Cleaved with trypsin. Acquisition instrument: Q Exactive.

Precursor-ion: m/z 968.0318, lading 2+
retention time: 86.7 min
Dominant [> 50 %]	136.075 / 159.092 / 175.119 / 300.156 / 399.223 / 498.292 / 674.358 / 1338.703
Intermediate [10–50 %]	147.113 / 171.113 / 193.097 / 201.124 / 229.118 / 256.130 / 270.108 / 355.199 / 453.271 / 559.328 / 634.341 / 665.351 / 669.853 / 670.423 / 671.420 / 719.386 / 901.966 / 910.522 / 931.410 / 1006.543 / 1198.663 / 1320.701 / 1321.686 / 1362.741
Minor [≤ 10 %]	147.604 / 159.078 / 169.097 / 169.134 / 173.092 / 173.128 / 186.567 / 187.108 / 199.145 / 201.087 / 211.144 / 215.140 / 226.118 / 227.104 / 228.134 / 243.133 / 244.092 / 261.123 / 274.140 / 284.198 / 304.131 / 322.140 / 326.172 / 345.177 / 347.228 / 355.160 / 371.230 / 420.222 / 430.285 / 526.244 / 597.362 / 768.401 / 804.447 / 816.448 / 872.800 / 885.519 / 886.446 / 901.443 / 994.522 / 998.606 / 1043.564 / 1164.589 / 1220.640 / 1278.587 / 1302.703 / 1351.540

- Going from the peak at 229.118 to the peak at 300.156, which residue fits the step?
  The observed gap, 71.038, agrees with the residue mass of alanine (A), 71.037.

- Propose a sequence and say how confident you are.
  1. DLAVVVPLELPN[Deamidated]DEVRR - 98%

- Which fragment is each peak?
  m/z 399.223: b4
m/z 300.156: b3
m/z 498.292: b5
m/z 674.358: y5
m/z 1338.703: y11
m/z 175.119: y1
m/z 229.118: b2
m/z 669.853: y11^2
m/z 1321.686: y11-NH3
m/z 1320.701: y11-H2O
m/z 910.522: y16^2
m/z 719.386: y12^2
m/z 171.113: int. AV
m/z 665.351: int. PLELPN[Deamidated]
m/z 201.124: a2
m/z 559.328: y4
m/z 453.271: int. PLEL
m/z 886.446: y7
m/z 371.230: a4
m/z 597.362: b6
m/z 211.144: int. PL
m/z 326.172: int. LPN[Deamidated]
m/z 430.285: y3
m/z 199.145: int. VV
m/z 284.198: int. LAV
m/z 243.133: int. LE
m/z 215.140: int. LE-CO

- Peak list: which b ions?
  b2, b3, b4, b5 and b6.

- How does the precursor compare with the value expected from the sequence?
  A theoretical m/z of 968.0309 puts the error at +0.9 ppm.

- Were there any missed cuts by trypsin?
  The missed-cleavage count is 1, with no cut after R16.